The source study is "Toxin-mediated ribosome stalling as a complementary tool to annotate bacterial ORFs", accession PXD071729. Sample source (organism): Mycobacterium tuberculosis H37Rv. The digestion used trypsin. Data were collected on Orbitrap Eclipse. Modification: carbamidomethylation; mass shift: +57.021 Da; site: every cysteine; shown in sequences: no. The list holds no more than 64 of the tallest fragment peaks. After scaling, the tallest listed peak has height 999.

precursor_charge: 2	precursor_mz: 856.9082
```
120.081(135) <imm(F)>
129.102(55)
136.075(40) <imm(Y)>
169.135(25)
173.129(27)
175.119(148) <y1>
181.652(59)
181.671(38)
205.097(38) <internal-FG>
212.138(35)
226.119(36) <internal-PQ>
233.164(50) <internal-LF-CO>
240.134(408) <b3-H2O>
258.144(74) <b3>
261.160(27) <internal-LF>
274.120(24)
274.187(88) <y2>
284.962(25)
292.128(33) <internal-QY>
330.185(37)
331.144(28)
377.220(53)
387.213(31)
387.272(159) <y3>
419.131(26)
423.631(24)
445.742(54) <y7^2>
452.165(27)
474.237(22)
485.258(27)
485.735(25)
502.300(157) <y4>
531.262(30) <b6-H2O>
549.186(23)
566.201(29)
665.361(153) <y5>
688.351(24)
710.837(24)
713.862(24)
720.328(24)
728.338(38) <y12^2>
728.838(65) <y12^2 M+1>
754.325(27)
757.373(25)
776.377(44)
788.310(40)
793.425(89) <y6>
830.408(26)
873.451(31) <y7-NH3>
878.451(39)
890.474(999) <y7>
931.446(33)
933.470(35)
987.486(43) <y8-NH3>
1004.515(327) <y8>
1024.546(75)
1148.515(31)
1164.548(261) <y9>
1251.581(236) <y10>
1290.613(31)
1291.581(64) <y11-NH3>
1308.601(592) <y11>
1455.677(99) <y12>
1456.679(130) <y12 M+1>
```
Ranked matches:
#1 GSLFGSCNPQYDIVR | very strong, 99%
Chemical formula: C74H113N21O24S
Precursor error: +1.8 ppm
Share of listed intensity explained: 80%
From protein: Putative alcohol dehydrogenase D (adhD, P9WQB9)
Residues: 310-324
Stretches of unproven order: G1-L3